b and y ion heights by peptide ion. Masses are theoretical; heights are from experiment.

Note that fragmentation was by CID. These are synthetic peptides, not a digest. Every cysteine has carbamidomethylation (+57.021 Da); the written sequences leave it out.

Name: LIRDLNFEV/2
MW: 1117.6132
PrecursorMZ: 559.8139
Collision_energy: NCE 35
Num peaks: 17
227.175 2 b2
247.129 3 y2
363.219 1 b6++
383.277 5 b3
394.197 5 y3
436.753 7 b7++
446.730 2 y7++
498.303 1 b4
501.274 100 b8++
503.272 1 y8++
508.240 2 y4
611.388 5 b5
725.430 12 b6
736.351 2 y6
872.499 21 b7
892.452 5 y7
1001.541 9 b8

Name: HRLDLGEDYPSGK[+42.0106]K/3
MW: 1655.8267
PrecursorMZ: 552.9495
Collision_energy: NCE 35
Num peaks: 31
261.643 11 b4++
279.666 35 y5++
294.167 4 b2
317.218 4 y2
318.185 5 b5++
346.696 7 b6++
361.198 9 y6++
374.240 9 y3
407.251 1 b3
411.217 34 b7++
461.272 23 y4
468.730 100 b8++
483.232 1 y8++
511.743 2 y9++
522.278 14 b4
558.325 58 y5
598.788 7 b10++
635.362 6 b5
642.304 4 b11++
682.341 2 y12++
692.384 6 b6
721.388 24 y6
755.868 14 b13++
760.391 2 y13++
821.426 8 b7
836.415 16 y7
936.453 19 b8
965.457 1 y8
1022.479 2 y9
1099.517 13 b9
1135.563 1 y10

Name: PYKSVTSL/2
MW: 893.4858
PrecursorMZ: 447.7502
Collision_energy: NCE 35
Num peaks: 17
132.102 5 y1
219.134 64 y2
261.123 20 b2
288.163 2 b5++
317.692 3 y6++
320.182 19 y3
338.687 7 b6++
382.203 33 b7++
389.218 17 b3
419.250 11 y4
476.250 5 b4
506.282 5 y5
575.319 18 b5
634.377 100 y6
676.366 64 b6
763.398 20 b7
797.440 55 y7